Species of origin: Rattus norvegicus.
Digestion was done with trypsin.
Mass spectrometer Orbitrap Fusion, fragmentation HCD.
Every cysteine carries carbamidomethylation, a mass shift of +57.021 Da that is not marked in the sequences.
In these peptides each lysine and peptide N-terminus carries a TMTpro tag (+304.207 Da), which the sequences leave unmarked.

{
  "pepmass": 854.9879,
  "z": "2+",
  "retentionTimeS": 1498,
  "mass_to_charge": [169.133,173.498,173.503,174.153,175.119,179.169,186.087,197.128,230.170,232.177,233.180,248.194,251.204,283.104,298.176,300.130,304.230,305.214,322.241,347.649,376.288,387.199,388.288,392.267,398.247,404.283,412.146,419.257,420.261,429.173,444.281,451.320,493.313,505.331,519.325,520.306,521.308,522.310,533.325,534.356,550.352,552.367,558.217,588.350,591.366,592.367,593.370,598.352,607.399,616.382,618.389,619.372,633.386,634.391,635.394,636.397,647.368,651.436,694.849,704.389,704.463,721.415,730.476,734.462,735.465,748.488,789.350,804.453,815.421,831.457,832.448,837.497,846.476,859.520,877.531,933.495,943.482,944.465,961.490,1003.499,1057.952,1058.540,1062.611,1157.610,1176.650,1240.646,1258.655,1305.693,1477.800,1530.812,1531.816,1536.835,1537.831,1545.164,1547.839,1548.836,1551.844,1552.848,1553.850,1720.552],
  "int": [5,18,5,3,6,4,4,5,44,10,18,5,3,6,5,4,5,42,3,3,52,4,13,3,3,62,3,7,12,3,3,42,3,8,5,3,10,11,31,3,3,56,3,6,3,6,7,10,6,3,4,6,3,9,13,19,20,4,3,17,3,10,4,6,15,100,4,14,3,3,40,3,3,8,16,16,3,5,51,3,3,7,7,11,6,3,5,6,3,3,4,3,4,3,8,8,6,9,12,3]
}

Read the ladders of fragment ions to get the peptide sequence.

At charge 2+, a precursor m/z of 854.9879 gives a neutral mass of 1707.961 Da.

y-ion ladder, read starting at the C-terminus, from H2O plus a proton (19.018):
y1 451.320: +432.302 = K(+304.21)
y2 552.367: +101.047 = T
y3 651.436: +99.069 = V
y4 748.488: +97.052 = P
y5 877.531: +129.043 = E
y7 1062.611: +185.080 = tentatively A + N, or G + Q, order unknown
y8 1176.650: +114.039 = N
y9 1305.693: +129.043 = E
MH+ minus the last y ion: 403.28 = V with the terminal +304.21

Series: b; read from: N-terminus; start: a proton (1.007):
b1 404.283: +403.276 = V with the terminal +304.21
b2 533.325: +129.042 = E
b3 647.368: +114.043 = N
b4 704.389: +57.021 = G
b5 832.448: +128.059 = Q
b6 961.490: +129.042 = E
b7 1058.540: +97.050 = P
b8 1157.610: +99.070 = V
b9 1258.655: +101.045 = T
The whole peptide (MH+ - H2O) lies 432.30 above the last b ion, matching K(+304.21)

The peptide assignment is VENGQEPVTK, for which the calculated mass is 1707.965 Da.

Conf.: firm
Assigned peaks: 169.133 = PV-28 internal | 186.087 = GQ internal | 197.128 = PV internal | 298.176 = PVT internal | 300.130 = NGQ internal | 305.214 = tag ion | 376.288 = a1 | 404.283 = b1 | 429.173 = ENGQ internal | 451.320 = y1 | 505.331 = a2 | 533.325 = b2 | 534.356 = y2-18 | 552.367 = y2 | 619.372 = a3 | 647.368 = b3 | 651.436 = y3 | 704.389 = b4 | 730.476 = y4-18 | 748.488 = y4 | 804.453 = a5 | 815.421 = b5-17 | 832.448 = b5 | 846.476 = precursor-17^2+ | 859.520 = y5-18 | 877.531 = y5 | 933.495 = a6 | 943.482 = b6-18 | 944.465 = b6-17 | 961.490 = b6 | 1058.540 = b7 | 1062.611 = y7 | 1157.610 = b8 | 1176.650 = y8 | 1240.646 = b9-18 | 1258.655 = b9 | 1305.693 = y9